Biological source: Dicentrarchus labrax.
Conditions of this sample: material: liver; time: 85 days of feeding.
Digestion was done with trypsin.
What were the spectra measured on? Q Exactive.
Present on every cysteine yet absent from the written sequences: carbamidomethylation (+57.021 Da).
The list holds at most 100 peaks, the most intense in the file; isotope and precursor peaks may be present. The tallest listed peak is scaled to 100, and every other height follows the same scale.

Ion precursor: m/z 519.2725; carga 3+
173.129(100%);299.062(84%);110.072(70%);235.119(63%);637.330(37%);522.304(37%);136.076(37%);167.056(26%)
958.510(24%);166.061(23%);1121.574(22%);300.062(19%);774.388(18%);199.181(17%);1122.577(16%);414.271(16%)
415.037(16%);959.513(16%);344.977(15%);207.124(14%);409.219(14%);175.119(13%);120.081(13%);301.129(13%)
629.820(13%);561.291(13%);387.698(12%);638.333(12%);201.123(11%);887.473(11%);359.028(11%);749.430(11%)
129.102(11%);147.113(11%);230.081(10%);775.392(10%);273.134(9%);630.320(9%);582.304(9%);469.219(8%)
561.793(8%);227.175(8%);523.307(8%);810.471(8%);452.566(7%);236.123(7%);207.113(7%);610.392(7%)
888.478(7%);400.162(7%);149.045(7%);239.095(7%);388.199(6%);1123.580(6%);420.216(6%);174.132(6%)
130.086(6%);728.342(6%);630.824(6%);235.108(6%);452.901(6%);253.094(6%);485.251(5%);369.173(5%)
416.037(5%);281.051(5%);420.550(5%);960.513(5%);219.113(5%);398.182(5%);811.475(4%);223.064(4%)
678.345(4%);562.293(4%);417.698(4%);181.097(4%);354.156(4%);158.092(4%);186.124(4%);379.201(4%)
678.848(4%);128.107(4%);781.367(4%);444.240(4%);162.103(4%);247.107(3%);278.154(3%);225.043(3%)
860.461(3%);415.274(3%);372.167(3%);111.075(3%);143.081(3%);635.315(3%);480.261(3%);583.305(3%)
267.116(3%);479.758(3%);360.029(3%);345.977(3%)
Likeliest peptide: SLPHYALHDISFR, confident, 99%
Chemical formula: C72H106N20O19; Error: +0.9 ppm; Intensity explained: 65%; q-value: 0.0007; Protein: Cytochrome P450 2G1 (LOC127363091, A0A8C4ENN1); Position in protein: 367-379; Organism: Dicentrarchus labrax; Neutral mass: 1554.796 Da; Specificity: one end was not made by the enzyme
Fragment ions:
a2: 173.129
H immonium: 110.072
int. PH: 235.119
y5: 637.330
y4: 522.304
Y immonium: 136.076
y8: 958.510
y9: 1121.574
y6: 774.388
y9 13C: 1122.577
y8 13C: 959.513
int. PH-CO: 207.124
y3: 409.219
y1: 175.119
F immonium: 120.081
int. HY: 301.129
y10++: 629.820
y9++: 561.291
y6++: 387.698
y5 13C: 638.333
b2: 201.123
y7: 887.473
y6 13C: 775.392
int. HY-CO: 273.134
y10++ 13C: 630.320
int. PHYAL: 582.304
int. PHYA: 469.219
y9++ 13C: 561.793
y4 13C: 523.307
y11+++: 452.566
int. PH 13C: 236.123
int. YA-CO: 207.113
y7 13C: 888.478
y6++ 13C: 388.199
y9 13C2: 1123.580
y10+++: 420.216
a2 13C: 174.132
y10++ 13C2: 630.824
int. YA: 235.108
y11+++ 13C: 452.901
int. HD: 253.094
int. HYAL: 485.251
y10+++ 13C: 420.550
y8 13C2: 960.513
int. PHY: 398.182
y11++: 678.345
y9++ 13C2: 562.293
y1-NH3: 158.092
y11++ 13C: 678.848
y7++: 444.240
int. HYA: 372.167
H immonium 13C: 111.075
y8++ 13C: 480.261
int. PHYAL 13C: 583.305
y8++: 479.758